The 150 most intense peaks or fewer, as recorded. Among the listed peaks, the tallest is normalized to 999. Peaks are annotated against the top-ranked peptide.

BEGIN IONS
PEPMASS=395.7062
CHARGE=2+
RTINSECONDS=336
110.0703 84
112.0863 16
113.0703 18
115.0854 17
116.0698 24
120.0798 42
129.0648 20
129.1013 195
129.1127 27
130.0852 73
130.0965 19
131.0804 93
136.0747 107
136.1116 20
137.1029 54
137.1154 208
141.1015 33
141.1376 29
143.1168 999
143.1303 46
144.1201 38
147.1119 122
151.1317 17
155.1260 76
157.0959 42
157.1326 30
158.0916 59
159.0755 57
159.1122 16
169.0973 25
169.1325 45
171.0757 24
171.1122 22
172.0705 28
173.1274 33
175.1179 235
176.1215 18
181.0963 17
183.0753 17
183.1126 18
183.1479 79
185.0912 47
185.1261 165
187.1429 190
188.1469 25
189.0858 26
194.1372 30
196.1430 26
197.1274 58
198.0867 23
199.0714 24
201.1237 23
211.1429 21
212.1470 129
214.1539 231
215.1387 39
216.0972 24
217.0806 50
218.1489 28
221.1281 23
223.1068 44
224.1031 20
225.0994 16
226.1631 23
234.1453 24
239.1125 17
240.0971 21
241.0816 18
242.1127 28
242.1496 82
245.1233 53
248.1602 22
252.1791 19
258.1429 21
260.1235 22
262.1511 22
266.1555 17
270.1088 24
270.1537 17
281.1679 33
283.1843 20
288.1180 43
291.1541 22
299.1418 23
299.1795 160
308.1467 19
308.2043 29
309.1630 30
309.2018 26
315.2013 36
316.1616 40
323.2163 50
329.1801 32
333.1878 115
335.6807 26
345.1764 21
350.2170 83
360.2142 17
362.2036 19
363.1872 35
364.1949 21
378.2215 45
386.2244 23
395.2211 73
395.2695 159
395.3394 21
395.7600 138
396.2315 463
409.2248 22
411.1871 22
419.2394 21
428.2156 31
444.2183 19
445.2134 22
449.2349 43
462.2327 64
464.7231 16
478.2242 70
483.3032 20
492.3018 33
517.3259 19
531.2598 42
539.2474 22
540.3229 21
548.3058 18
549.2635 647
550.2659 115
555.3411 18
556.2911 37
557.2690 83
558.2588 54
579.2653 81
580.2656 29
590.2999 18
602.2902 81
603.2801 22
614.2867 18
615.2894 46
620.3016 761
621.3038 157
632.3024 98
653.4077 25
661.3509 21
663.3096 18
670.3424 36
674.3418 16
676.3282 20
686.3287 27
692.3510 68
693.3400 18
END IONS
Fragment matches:
m/z 175.12: y1 +R
m/z 262.15: y2 +S
m/z 333.19: y3 +A
m/z 462.23: y4 +E
m/z 549.26: y5 +S
m/z 620.30: y6 +A
m/z 171.11: b1 +[+57.0215]-I
m/z 242.15: b2 +A
m/z 329.18: b3 +S
m/z 158.09: y1-NH3
m/z 245.12: y2-NH3
m/z 316.16: y3-NH3
m/z 444.22: y4-H2O
m/z 223.11: y4-NH3 2+
m/z 531.26: y5-H2O
m/z 602.29: y6-H2O
m/z 603.28: y6-NH3
m/z 143.12: a1
m/z 214.15: a2
m/z 131.08: int(AS-CO)
m/z 159.08: int(AS)
m/z 189.09: int(SE-CO)
m/z 199.07: int(SE-H2O)
m/z 217.08: int(SE)
m/z 270.11: int(ASE-H2O)
m/z 288.12: int(ASE)
m/z 112.09: Imm-R-NH3
m/z 129.11: Imm-R
m/z 144.12: a1 13C
m/z 176.12: y1 13C
m/z 550.27: y5 13C
m/z 621.30: y6 13C
Likeliest peptide: [+57.0215]-IASEASR
Est. probability: 85%
Close rivals: none in contention
Mods: carbamidomethylation on the N-terminus; Elemental formula: C31H55N11O13; Share of listed intensity explained: 44%; Bond coverage: 6 of 6; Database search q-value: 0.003; Residues the ladder does not order: none

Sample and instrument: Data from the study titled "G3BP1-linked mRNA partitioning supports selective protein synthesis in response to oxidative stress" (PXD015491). Sample organism: Homo sapiens. Sample conditions: strain: PC-3; material: cells; extract: streptavidin pull-down of APEX-biotinylated proteins; silac mix: light empty-vector APEX control and heavy APEX-G3BP1. Peptides were generated by digestion with trypsin. These are HCD spectra acquired on Orbitrap Fusion Lumos.